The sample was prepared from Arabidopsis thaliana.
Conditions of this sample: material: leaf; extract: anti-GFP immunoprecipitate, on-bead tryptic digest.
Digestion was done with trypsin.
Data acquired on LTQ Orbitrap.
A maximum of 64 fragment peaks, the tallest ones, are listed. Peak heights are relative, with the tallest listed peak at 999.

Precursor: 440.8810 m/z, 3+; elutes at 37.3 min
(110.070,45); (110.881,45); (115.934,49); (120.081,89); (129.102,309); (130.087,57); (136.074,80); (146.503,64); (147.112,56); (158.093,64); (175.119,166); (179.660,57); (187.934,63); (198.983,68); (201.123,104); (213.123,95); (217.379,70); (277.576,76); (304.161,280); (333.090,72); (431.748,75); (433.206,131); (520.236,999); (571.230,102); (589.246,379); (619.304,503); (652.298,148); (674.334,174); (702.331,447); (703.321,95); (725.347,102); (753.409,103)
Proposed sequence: KSDEEIVSEER
Conf.: confident, 99%
Runners-up: none found
Calculated mass: 1319.6205 Da
Share of listed intensity explained: 63%
Bonds covered: 6 of 10
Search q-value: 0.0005
Neutral mass: 1319.621 Da
Peak annotations:
(110.070,45) "?"; (110.881,45) "?"; (115.934,49) "?"; (120.081,89) "?"; (129.102,309) "?"; (130.087,57) "?"; (136.074,80) "?"; (146.503,64) "?"; (147.112,56) "?"; (158.093,64) "y_1-17"; (175.119,166) "y_1"; (179.660,57) "?"; (187.934,63) "?"; (198.983,68) "?"; (201.123,104) "?"; (213.123,95) "?"; (217.379,70) "?"; (277.576,76) "?"; (304.161,280) "y_2"; (333.090,72) "?"; (431.748,75) "?"; (433.206,131) "y_3"; (520.236,999) "y_4"; (571.230,102) "b_5-18"; (589.246,379) "b_5"; (619.304,503) "y_5"; (652.298,148) "?"; (674.334,174) "a_6"; (702.331,447) "b_6"; (703.321,95) "?"; (725.347,102) "?"; (753.409,103) "?"